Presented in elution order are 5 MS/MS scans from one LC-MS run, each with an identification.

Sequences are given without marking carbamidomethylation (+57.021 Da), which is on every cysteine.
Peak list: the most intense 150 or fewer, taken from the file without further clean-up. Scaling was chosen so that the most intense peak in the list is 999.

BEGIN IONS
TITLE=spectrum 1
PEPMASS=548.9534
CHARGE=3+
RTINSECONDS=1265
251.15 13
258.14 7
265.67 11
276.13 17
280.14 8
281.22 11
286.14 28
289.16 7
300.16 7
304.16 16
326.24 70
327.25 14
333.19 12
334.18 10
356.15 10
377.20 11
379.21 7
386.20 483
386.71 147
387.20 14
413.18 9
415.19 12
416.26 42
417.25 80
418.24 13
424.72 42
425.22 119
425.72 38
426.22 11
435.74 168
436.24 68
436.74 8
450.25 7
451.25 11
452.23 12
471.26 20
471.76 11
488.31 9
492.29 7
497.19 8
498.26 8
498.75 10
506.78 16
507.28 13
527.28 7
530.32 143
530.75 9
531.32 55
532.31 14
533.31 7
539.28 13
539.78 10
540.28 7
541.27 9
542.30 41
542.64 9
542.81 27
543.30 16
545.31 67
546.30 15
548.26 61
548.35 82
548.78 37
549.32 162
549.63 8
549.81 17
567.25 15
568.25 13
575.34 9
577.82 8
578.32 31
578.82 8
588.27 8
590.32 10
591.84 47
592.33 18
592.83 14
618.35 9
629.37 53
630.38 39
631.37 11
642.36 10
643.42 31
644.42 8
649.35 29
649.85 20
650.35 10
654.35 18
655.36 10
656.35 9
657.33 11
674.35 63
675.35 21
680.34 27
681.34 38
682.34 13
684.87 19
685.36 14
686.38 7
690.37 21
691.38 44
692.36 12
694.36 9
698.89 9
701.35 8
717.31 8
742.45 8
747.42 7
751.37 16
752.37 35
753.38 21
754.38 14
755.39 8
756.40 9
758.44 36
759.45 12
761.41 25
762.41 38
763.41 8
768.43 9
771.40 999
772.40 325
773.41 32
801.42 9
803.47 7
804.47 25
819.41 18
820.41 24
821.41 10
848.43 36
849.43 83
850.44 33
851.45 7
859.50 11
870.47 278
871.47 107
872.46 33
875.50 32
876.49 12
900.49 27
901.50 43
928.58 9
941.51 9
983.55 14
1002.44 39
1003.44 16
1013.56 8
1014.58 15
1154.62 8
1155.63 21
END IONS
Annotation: 304.16 = y2, 417.25 = y3, 530.32 = y4, 265.67 = y4(2+), 643.42 = y5, 758.44 = y6, 859.50 = y7, 286.14 = b3, 415.19 = b4, 657.33 = b6, 1002.44 = b9, 756.40 = y13-H2O(2+), 258.14 = a3, 759.45 = y6+i, 1003.44 = b9+i
Call: DGLEKNETDIILER (probable)
PTMs: none
Mass error: +1.1 ppm
Backbone bonds with an ion: 9 of 13
Probable second peptide in the scan: LIVPEEGLAR/2 at m/z 548.82, with 326.24 = b3, 416.26 = y4, 545.31 = y5, 674.35 = y6, 771.40 = y7, 870.47 = y8, 983.55 = y9

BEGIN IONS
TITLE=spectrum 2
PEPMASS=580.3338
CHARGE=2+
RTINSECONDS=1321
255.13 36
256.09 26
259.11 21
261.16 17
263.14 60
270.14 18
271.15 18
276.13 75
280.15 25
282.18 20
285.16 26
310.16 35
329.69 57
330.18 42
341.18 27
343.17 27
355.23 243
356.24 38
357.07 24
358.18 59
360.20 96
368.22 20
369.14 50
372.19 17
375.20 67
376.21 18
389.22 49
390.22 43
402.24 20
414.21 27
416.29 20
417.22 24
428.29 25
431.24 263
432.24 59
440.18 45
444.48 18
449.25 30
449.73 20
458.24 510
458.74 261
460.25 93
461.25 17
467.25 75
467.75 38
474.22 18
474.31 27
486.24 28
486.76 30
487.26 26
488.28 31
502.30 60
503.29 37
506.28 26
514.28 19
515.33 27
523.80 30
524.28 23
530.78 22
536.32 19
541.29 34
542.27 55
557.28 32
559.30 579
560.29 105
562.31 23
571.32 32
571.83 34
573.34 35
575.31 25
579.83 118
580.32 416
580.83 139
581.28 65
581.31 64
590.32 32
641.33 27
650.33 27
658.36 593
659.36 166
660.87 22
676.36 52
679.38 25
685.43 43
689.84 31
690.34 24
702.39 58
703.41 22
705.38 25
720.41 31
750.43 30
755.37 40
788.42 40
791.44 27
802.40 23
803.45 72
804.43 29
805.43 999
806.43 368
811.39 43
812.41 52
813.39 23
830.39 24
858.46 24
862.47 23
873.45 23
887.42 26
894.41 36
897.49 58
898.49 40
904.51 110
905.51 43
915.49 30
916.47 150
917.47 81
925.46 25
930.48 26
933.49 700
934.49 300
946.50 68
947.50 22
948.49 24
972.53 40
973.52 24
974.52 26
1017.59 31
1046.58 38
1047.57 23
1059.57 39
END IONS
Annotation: 360.20 = y3, 431.24 = y4, 559.30 = y5, 280.15 = y5(2+), 658.36 = y6, 329.69 = y6(2+), 805.43 = y7, 933.49 = y8, 467.25 = y8(2+), 1046.58 = y9, 523.80 = y9(2+), 355.23 = b3, 502.30 = b4, 343.17 = y3-NH3, 414.21 = y4-NH3, 542.27 = y5-NH3, 641.33 = y6-NH3, 916.47 = y8-NH3, 897.49 = b8-NH3, 474.31 = a4, 571.32 = precursor-H2O(2+), 276.13 = internal QF, 375.20 = internal QFV, 389.22 = internal LQF, 488.28 = internal LQFV, 356.24 = b3+i, 432.24 = y4+i, 560.29 = y5+i, 659.36 = y6+i, 806.43 = y7+i, 898.49 = b8-NH3+i, 917.47 = y8-NH3+i, 934.49 = y8+i
Call: LLQFVQANAR (secure)
PTMs: none
Mass error: +1.8 ppm
Backbone bonds with an ion: 7 of 9

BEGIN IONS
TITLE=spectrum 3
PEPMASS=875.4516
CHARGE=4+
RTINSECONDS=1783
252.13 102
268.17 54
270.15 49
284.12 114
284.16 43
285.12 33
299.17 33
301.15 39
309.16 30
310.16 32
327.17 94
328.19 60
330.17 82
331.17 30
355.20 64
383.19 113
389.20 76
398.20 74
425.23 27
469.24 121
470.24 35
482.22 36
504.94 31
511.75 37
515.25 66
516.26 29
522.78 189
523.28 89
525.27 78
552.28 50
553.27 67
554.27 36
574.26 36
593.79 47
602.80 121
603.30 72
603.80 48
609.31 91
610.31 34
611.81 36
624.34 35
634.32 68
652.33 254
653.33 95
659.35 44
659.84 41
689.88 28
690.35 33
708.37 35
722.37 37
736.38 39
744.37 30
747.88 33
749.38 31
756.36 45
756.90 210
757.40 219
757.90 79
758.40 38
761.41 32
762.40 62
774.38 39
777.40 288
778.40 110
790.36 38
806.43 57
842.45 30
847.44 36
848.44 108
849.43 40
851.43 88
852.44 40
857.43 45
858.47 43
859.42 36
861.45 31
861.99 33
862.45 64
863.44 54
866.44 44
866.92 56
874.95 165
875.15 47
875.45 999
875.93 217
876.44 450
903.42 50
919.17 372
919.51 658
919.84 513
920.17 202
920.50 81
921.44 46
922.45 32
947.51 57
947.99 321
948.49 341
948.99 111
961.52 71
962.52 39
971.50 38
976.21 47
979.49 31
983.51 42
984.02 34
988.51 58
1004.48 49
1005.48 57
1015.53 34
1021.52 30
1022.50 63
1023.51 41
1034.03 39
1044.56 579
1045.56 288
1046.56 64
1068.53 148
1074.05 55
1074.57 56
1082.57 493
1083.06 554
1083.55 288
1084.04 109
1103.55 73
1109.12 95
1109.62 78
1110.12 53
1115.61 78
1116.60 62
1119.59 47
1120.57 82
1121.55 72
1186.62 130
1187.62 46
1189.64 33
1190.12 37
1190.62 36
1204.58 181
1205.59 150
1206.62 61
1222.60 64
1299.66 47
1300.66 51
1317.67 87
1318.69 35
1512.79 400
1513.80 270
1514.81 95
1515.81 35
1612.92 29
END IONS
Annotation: 609.31 = y5, 777.40 = y7, 389.20 = y7(2+), 848.44 = y8, 947.51 = y9, 1044.56 = y10, 522.78 = y10(2+), 1115.61 = y11, 1186.62 = y12, 708.37 = y14(2+), 1512.79 = y15, 756.90 = y15(2+), 504.94 = y15(3+), 806.43 = y16(2+), 947.99 = y19(2+), 983.51 = y20(2+), 1034.03 = y21(2+), 1082.57 = y22(2+), 1189.64 = y24(2+), 330.17 = b3, 515.25 = b5, 774.38 = b8, 921.44 = b9, 1121.55 = b11, 1222.60 = b12, 747.88 = y15-H2O(2+), 1074.05 = y22-NH3(2+), 756.36 = b8-H2O, 903.42 = b9-H2O, 1004.48 = b10-H2O, 1103.55 = b11-H2O, 1204.58 = b12-H2O, 1317.67 = b13-H2O, 875.45 = precursor(4+), 252.13 = internal PTA-H2O, 268.17 = internal AVP, 270.15 = internal PTA, 284.12 = internal APD, 299.17 = internal LGQ, 301.15 = internal TQA, 309.16 = internal PTQ-H2O, 327.17 = internal PTQ, 383.19 = internal PDAV, 398.20 = internal PTQA, 469.24 = internal PTQAA, 482.22 = internal PTAPD, 553.27 = internal PTAPDA, 331.17 = b3+i, 523.28 = y10(2+)+i, 554.27 = internal PTAPDA+i, 610.31 = y5+i, 757.40 = y15(2+)+i, 757.90 = y15(2+)+2i, 778.40 = y7+i, 849.43 = y8+i, 922.45 = b9+i, 948.49 = y19(2+)+i, 984.02 = y20(2+)+i, 1005.48 = b10-H2O+i, 1045.56 = y10+i, 1046.56 = y10+2i, 1083.06 = y22(2+)+i, 1187.62 = y12+i, 1205.59 = b12-H2O+i, 1513.80 = y15+i, 1514.81 = y15+2i, 1515.81 = y15+3i
Call: SELGQGTTFTVTLPTAPDAVPTQAAPVAPAPHAER (secure)
PTMs: none
Mass error: -0.5 ppm
Backbone bonds with an ion: 20 of 34

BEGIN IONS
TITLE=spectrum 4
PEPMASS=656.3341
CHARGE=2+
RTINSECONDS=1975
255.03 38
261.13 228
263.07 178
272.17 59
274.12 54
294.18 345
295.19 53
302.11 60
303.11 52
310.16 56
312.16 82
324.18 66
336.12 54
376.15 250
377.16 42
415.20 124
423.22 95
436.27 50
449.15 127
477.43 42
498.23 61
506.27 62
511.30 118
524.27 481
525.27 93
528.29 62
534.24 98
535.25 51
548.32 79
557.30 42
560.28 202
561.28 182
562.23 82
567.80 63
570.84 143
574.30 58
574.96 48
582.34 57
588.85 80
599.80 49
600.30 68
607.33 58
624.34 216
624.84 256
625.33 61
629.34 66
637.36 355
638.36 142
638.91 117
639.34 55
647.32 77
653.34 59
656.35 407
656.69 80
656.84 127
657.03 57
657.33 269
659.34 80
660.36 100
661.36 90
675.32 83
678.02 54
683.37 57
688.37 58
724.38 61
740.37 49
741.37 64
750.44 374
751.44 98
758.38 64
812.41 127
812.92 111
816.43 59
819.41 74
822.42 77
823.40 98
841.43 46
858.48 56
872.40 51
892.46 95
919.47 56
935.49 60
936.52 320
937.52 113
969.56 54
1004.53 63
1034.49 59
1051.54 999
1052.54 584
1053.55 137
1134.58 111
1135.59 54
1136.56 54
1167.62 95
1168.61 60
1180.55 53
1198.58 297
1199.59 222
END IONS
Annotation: 294.18 = y2, 423.22 = y3, 524.27 = y4, 637.36 = y5, 750.44 = y6, 936.52 = y7, 1051.54 = y8, 1198.58 = y9, 599.80 = y9(2+), 261.13 = b2, 376.15 = b3, 562.23 = b4, 675.32 = b5, 506.27 = y4-H2O, 1134.58 = y9-CH4SO, 567.80 = y9-CH4SO(2+), 312.16 = b3-CH4SO, 498.23 = b4-CH4SO, 534.24 = a4, 624.34 = precursor-CH4SO(2+), 647.32 = precursor-H2O(2+), 263.07 = internal M[+15.9949]D, 274.12 = internal DW-CO, 302.11 = internal DW, 415.20 = internal DWL, 449.15 = internal M[+15.9949]DW, 528.29 = internal DWLI, 295.19 = y2+i, 377.16 = b3+i, 525.27 = y4+i, 624.84 = precursor-CH4SO(2+)+i, 638.36 = y5+i, 937.52 = y7+i, 1052.54 = y8+i, 1053.55 = y8+2i, 1135.59 = y9-CH4SO+i, 1199.59 = y9+i
Call: IM[+15.9949]DWLITEFK (secure)
PTMs: oxidation on M2
Mass error: -3.4 ppm
Backbone bonds with an ion: 8 of 9

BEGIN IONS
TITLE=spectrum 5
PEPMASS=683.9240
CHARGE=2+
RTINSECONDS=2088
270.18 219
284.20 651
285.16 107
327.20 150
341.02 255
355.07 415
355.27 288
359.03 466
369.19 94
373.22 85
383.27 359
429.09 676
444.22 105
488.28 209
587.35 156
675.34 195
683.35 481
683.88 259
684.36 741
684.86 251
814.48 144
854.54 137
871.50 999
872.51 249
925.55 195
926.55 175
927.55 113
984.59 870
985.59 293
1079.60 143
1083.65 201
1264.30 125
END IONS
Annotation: 488.28 = y5, 587.35 = y6, 814.48 = y8, 871.50 = y9, 984.59 = y10, 1083.65 = y11, 284.20 = b3, 383.27 = b4, 270.18 = internal GLV, 285.16 = internal LGN, 327.20 = internal NLV, 872.51 = y9+i, 985.59 = y10+i
Call: LGLVLGNLVGNAVK (probable)
PTMs: none
Mass error: -0.7 ppm
Backbone bonds with an ion: 6 of 13

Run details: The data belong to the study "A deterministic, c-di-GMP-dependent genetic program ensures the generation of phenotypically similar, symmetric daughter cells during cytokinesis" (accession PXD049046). Material from Myxococcus xanthus was analysed. Sample conditions: material: cells; treatment: biotin 100 µM and cephalexin 35 µg/ml; time: 4 h; medium: 1% CTT liquid medium; extract: streptavidin enrichment of biotinylated proteins, on-bead tryptic digest. The peptides come from proteins digested with trypsin. These are HCD spectra acquired on Orbitrap Exploris 480.